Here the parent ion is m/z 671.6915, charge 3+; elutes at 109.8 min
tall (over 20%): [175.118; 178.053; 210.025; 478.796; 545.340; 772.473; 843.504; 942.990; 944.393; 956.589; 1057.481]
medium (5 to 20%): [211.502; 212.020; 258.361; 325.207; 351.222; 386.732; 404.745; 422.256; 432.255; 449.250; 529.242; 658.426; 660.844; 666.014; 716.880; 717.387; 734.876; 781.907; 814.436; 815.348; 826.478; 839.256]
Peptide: KGEAAQDDEILANIIKER
Est. probability: 0.99
Formula: C85H145N25O31
Precursor mass error: -0.6 ppm
Cleavages seen: 11 of 17
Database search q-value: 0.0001
Residues whose order the peaks leave open: G2-A4, A5-D8, K16-E17
What each peak is:
175.118,y1
432.255,y3
545.340,y4
658.426,y5
772.473,y6
386.732,y6++
843.504,y7
422.256,y7++
956.589,y8
478.796,y8++
814.436,y14++
942.990,y17++
815.348,b8
944.393,b9
1057.481,b10
529.242,b10++
734.876,b14++
826.478,y7-NH3
666.014,parent-NH3+++

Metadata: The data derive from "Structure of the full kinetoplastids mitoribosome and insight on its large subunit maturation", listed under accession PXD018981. Organisms in this study: Leishmania tarentolae and Trypanosoma cruzi cruzi. enzyme=trypsin. The instrument was Q Exactive.